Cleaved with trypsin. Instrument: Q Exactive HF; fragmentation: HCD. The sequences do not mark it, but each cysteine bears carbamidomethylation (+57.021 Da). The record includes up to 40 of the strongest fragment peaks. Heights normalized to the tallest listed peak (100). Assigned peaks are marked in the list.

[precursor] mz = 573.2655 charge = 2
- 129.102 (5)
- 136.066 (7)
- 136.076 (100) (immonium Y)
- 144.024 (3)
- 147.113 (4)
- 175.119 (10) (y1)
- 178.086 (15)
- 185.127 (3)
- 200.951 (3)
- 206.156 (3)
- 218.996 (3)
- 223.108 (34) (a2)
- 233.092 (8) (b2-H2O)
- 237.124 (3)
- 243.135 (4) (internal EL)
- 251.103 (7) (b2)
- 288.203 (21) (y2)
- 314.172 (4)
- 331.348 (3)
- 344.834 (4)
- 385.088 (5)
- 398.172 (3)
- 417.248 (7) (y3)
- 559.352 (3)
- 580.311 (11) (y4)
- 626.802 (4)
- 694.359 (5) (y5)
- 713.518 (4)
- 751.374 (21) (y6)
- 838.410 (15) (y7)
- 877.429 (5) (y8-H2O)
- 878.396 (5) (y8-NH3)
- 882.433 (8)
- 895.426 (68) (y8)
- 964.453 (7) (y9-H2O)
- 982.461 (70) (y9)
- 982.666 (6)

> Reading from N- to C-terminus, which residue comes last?
The residue is arginine (R).

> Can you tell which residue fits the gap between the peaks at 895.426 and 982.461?
The observed gap, 87.035, agrees with the residue mass of serine (S), 87.032.

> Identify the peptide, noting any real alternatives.
YSGSGNYELR (confidence 0.99)

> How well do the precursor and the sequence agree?
The error is +1.3 ppm relative to the theoretical m/z of 573.2647.

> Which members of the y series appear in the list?
y1, y2, y3, y4, y5, y6, y7, y8 and y9.